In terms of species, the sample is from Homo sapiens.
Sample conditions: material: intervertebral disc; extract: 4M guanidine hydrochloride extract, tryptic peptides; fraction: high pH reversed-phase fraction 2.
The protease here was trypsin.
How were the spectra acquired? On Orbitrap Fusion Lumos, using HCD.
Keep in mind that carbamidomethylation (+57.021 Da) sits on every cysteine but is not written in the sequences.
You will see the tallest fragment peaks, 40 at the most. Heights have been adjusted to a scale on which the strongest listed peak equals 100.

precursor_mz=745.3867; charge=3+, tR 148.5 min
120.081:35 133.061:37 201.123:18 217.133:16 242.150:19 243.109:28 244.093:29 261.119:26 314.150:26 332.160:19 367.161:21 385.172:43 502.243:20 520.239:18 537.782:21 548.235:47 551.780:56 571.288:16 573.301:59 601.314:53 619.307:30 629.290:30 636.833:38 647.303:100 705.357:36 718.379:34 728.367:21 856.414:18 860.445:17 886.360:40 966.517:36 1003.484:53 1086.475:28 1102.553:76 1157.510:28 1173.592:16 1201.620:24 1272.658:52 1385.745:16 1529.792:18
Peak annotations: y1+ +N (133.06) | y2+ +Q (261.12) | y6+ (705.36) | b5+ (573.30) | b8+ +PGE (856.41) | b9+ +F (1003.48) | b9++ (502.24) | b10+ +V (1102.55) | b10++ (551.78) | b11+ +V (1201.62) | b11++ (601.31) | b12+ +A (1272.66) | b12++ (636.83) | b13+ +I (1385.75) | b15+ +GS (1529.79) | y2-H2O+ (243.11) | y2-NH3+ (244.09) | SL internal (201.12) | LQ internal (242.15) | SPF-H2O internal (314.15) | SPF internal (332.16) | F immonium (120.08)
Hits:
  SSELRPGEFVVAIGSPFSLQN - 0.99
Modified residues: none
Molecular formula: C100H156N26O32
Share of listed intensity explained: 57%
Bond coverage: 10 of 20
Taxon: Homo sapiens
Neutral mass: 2233.138 Da
Peptide ends: one end was not made by the enzyme
Stretches of unproven order: S1-R5, P6-E8, G14-S15, P16-L19